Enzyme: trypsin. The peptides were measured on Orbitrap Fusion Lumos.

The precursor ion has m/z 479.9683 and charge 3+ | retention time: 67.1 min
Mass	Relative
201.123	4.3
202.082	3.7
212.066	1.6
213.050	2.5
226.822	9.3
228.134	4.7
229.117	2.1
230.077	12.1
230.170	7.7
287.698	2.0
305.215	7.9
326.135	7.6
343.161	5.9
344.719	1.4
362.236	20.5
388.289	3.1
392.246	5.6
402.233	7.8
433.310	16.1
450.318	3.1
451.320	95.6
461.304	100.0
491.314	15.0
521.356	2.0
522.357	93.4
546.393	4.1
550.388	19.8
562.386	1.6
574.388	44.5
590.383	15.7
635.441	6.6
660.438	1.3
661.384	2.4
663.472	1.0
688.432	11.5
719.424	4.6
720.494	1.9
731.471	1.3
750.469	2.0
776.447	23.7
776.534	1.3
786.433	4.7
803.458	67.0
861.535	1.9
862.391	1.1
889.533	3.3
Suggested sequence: [+304.2071]-GVLNDLAK[+304.2071] (high)
Formula: C52[13C]14H114N12[15N]4O18 | Matched intensity: 77% | Observed mass: 1436.883 Da | Order not fixed by the main ion series: none
Fragment matches:
- DL-28 internal, 201.123
- ND-28 internal, 202.082
- LN internal, 228.134
- DL internal, 229.117
- ND internal, 230.077
- tag ion, 305.215
- LND internal, 343.161
- b1, 362.236
- a2, 433.310
- y1, 451.320
- b2, 461.304
- y2, 522.357
- a3, 546.393
- b3, 574.388
- y3, 635.441
- a4, 660.438
- b4, 688.432
- y4, 750.469
- b5-17, 786.433
- b5, 803.458